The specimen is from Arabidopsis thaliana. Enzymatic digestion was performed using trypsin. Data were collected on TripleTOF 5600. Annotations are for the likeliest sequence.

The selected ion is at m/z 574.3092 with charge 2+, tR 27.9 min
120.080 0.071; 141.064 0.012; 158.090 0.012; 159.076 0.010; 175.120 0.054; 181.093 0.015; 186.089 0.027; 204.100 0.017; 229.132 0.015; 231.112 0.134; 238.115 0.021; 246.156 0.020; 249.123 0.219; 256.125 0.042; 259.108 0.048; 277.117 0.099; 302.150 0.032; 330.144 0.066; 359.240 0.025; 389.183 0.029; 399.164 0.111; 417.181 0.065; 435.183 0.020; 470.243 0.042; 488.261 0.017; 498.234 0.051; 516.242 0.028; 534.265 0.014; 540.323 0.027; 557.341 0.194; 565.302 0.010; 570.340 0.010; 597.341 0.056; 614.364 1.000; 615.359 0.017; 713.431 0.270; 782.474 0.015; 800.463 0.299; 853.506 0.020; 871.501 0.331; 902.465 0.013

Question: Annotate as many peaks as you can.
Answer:
- y1, 175.12
- y2, 246.16
- y3, 359.24
- y5, 557.34
- y6, 614.36
- y7, 713.43
- y8, 800.46
- y9, 871.50
- b2, 277.12
- b4, 435.18
- b9, 902.47
- y1-NH3, 158.09
- y2-NH3, 229.13
- y6-NH3, 597.34
- b2-H2O, 259.11
- b3-H2O, 330.14
- b4-H2O, 417.18
- b5-H2O, 516.24
- a2, 249.12
- parent-H2O++, 565.30
- int(AS), 159.08
- imm. F, 120.08

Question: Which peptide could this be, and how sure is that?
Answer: EFASVGPTLAR
P(correct): 99%

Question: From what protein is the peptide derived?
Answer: Varicose-related protein (VCR, Q9LTT9), residues 1023 to 1033 (other genes whose proteins hold it: 3).

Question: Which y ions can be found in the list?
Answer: y1, y2, y3, y5, y6, y7, y8 and y9.

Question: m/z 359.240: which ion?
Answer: m/z 359.240 is assigned as y3, that is, the last 3 residues (LAR), charge 1+.